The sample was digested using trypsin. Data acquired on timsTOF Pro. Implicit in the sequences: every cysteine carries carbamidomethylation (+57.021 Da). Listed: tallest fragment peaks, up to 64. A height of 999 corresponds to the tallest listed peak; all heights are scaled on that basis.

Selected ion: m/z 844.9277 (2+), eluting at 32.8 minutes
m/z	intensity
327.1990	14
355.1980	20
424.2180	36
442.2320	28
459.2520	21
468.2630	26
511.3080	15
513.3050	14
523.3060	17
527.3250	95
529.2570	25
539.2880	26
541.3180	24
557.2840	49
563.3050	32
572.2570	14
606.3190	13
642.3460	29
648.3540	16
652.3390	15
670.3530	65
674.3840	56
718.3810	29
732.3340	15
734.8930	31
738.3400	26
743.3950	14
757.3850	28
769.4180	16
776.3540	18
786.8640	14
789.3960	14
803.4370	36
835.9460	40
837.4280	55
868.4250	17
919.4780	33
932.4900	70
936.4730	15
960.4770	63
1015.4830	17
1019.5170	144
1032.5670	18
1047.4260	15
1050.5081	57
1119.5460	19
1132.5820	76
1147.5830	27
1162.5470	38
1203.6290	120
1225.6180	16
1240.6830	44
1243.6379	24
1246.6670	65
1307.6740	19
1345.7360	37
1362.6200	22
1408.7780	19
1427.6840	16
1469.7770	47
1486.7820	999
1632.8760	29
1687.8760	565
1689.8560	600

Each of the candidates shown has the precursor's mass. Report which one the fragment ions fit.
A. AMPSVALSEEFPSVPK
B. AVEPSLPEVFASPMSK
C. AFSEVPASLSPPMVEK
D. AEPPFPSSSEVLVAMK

The peptide is AMPSVALSEEFPSVPK (A).

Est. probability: 0.99
Labelled peaks: 355.1980 int PSVA, 527.3250 y5, 557.2840 b6, 652.3390 b7-H2O, 670.3530 b7, 674.3840 y6, 734.8930 y14-H2O²⁺, 757.3850 b8, 803.4370 y7, 868.4250 b9-H2O, 932.4900 y8, 1015.4830 b10, 1019.5170 y9, 1132.5820 y10, 1162.5470 b11, 1203.6290 y11, 1427.6840 b14-H2O, 1469.7770 y14-NH3, 1486.7820 y14